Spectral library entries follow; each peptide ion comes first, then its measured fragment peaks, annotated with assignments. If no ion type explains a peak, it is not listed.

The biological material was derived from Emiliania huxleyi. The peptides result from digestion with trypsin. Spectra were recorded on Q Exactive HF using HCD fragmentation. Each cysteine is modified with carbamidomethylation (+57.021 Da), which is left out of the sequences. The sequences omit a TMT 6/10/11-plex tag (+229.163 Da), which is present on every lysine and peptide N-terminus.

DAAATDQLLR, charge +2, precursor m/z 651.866
112.087 (2%) = R-NH3 immonium
158.093 (8%) = y1-NH3
175.119 (30%) = y1
230.170 (100%) = intact tag
244.130 (2%) = AAT internal
271.177 (5%) = y2-NH3
288.203 (2%) = y2
317.202 (12%) = a1
345.197 (15%) = b1
388.240 (40%) = a2
416.235 (22%) = b2
487.272 (11%) = b3
511.336 (4%) = y4-H2O
512.320 (3%) = y4-NH3
529.346 (19%) = y4
558.309 (10%) = b4
659.357 (3%) = b5
774.384 (7%) = b6
902.442 (5%) = b7
958.533 (7%) = y9
Certainty: firm, 99%

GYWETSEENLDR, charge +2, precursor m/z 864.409
112.087 (5%) = R-NH3 immonium
136.076 (11%) = Y immonium
157.109 (5%) = y1-H2O
158.093 (19%) = y1-NH3
159.092 (6%) = W immonium
175.119 (76%) = y1
230.170 (100%) = intact tag
259.197 (14%) = a1
273.119 (10%) = y2-NH3
287.192 (41%) = b1
422.260 (33%) = a2
450.255 (36%) = b2
500.247 (3%) = y4-NH3
517.274 (12%) = y4
608.340 (10%) = a3
636.335 (17%) = b3
646.315 (8%) = y5
737.383 (6%) = a4
765.377 (19%) = b4
866.425 (8%) = b5
935.445 (3%) = b6-H2O
953.457 (6%) = b6
963.439 (6%) = y8
1082.496 (8%) = b7
1092.478 (2%) = y9
Certainty: firm, 99%

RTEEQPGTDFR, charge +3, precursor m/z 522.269
102.055 (5%) = E immonium
112.087 (6%) = R-NH3 immonium
120.081 (18%) = F immonium
155.082 (7%) = PG internal
157.109 (5%) = y1-H2O
158.093 (17%) = y1-NH3
175.119 (48%) = y1
230.171 (46%) = intact tag
231.098 (3%) = TE internal
238.119 (3%) = PGT-H2O internal
256.129 (6%) = PGT internal
305.161 (14%) = y2-NH3
308.685 (10%) = b3(2+)
322.188 (100%) = y2
371.156 (11%) = PGTD internal
373.206 (12%) = b4(2+)
437.235 (12%) = b5(2+)
470.293 (4%) = b2-NH3
514.273 (5%) = b7(2+)
595.284 (3%) = y5
599.336 (8%) = b3-NH3
622.310 (9%) = b9(2+)
692.336 (5%) = y6
728.378 (4%) = b4-NH3
745.404 (6%) = b4
856.437 (3%) = b5-NH3
873.463 (5%) = b5
Certainty: firm, 99%